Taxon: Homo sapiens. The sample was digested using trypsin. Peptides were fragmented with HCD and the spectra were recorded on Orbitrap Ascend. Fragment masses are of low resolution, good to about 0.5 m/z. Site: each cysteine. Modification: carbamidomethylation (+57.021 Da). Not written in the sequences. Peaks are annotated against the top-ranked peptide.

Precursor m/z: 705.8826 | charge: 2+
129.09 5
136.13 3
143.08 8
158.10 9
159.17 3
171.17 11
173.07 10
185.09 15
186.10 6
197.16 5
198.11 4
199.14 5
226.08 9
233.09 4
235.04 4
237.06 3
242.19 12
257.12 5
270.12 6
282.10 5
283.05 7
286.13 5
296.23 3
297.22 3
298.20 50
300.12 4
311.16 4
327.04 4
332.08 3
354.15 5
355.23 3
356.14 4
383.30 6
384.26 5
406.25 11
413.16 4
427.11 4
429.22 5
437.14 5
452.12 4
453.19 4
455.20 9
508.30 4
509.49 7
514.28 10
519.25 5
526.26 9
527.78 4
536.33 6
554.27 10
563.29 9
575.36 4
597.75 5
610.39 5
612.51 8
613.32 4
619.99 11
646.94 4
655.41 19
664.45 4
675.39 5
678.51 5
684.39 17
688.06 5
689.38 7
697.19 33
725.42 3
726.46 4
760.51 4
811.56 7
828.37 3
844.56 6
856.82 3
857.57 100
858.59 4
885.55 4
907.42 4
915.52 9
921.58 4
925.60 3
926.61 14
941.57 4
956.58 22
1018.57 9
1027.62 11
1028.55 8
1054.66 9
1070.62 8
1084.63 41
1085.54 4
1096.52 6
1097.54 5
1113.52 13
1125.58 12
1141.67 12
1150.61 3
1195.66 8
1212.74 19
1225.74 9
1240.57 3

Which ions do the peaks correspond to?
y(1) (185.09) | y(2) (300.12) | y(4) (526.26) | y(5) (689.38) | y(6) (760.51) | y(7) (857.57) | y(8) (956.58) | y(9) (1027.62) | y(9)^2+ (514.28) | y(10) (1084.63) | y(11) (1212.74) | y(12)^2+ (655.41) | b(2) (199.14) | b(4) (384.26) | b(5) (455.20) | b(6) (554.27) | b(9) (885.55) | y(4)-18 (508.30) | y(11)-17 (1195.66) | b(6)-18 (536.33) | a(2) (171.17) | a(4) (356.14) | precursor-18^2+ (697.19) | immonium Y (136.13) | y(7) isotope (858.59) | y(9) isotope (1028.55) | y(10) isotope (1085.54)

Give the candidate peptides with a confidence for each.
TPQGAVPAYLLDR[+10.0083] 0.99

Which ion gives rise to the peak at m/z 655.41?
The annotation at m/z 655.41 is y(12)^2+, which stands for the last 12 residues (PQGAVPAYLLDR), charge 2+.